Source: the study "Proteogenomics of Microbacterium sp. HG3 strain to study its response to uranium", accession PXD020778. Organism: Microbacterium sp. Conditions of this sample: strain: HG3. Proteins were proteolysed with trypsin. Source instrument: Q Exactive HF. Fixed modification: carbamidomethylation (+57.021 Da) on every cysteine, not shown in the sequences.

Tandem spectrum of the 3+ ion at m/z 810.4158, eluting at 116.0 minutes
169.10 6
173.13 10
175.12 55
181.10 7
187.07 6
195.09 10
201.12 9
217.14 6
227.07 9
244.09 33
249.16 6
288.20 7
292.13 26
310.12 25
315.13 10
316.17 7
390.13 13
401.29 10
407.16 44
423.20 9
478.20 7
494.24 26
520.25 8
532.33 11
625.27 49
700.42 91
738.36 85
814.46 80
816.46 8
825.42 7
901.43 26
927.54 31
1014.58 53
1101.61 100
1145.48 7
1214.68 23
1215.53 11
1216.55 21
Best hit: GHDIAMIYQDALSSLNPAMLIR
Conf.: high
Other possibilities: -
Modified residues: none
Formula: C106H173N29O32S2
Calculated monoisotopic mass: 2428.2243 Da
Precursor error: +0.5 ppm
Backbone bonds with an ion: 17 of 21
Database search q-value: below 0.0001
From protein: ABC transporter (MLI01_02760, A0A4Y4B0V5)
Residues: 450-471
Measured neutral mass: 2428.226 Da
Order not shown by the fragments: G1-H2, Q9-A11, P17-A18
Peak identities: 175.12: y1, 288.20: y2, 401.29: y3, 532.33: y4, 700.42: y6, 814.46: y7, 927.54: y8, 1014.58: y9, 1101.61: y10, 1214.68: y11, 195.09: b2, 310.12: b3, 423.20: b4, 494.24: b5, 625.27: b6, 738.36: b7, 901.43: b8, 1215.53: b11, 169.10: internal PA, 173.13: internal LS-CO, 187.07: internal DA, 201.12: internal LS, 244.09: internal QD, 292.13: internal YQ, 315.13: internal QDA, 316.17: internal IAM, 407.16: internal YQD, 478.20: internal YQDA